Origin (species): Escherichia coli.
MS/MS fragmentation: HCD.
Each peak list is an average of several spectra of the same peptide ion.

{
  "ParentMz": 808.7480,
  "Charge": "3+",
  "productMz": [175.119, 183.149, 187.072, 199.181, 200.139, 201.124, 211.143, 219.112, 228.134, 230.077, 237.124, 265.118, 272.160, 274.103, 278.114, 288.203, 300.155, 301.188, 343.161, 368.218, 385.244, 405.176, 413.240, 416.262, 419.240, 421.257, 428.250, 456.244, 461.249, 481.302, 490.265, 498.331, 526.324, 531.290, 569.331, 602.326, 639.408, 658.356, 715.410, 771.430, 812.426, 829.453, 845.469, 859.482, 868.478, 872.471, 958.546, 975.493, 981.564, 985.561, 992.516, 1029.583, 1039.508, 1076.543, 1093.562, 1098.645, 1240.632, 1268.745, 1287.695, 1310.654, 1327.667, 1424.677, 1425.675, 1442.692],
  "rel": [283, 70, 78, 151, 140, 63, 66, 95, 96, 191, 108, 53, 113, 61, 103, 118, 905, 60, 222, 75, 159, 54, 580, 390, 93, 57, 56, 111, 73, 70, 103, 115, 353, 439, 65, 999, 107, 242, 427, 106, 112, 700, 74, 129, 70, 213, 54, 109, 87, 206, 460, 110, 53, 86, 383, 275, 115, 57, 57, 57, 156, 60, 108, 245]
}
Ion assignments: 175.119 [y1]; 187.072 [b2]; 200.139 [int. NL-CO]; 228.134 [int. NL]; 237.124 [int. TY-CO]; 265.118 [int. TY]; 272.160 [a3]; 278.114 [int. YN]; 288.203 [y2]; 300.155 [b3]; 385.244 [a4]; 413.240 [b4]; 416.262 [y3]; 498.331 [a5]; 526.324 [b5]; 531.290 [y4]; 602.326 [y5]; 639.408 [b6]; 715.410 [y6]; 812.426 [y7-NH3]; 829.453 [y7]; 975.493 [y8-NH3]; 992.516 [y8]; 1076.543 [y9-NH3]; 1093.562 [y9]; 1240.632 [y10]; 1327.667 [y11]; 1424.677 [y12-H2O]; 1425.675 [y12-NH3]; 1442.692 [y12]
Rank 1: ADILLLDN(deam)IDSFTYNLADQLR
ID confidence: firm
Modified residues: deamidation on N8
Formula: C108H170N26O37
Monoisotopic mass: 2423.2220 Da
Share of listed intensity explained: 70%
Protein match: Bifunctional protein TrpGD (trpGD, P00904)
Position in protein: 2-22
Stretches of unproven order: A1-D2, D7-I9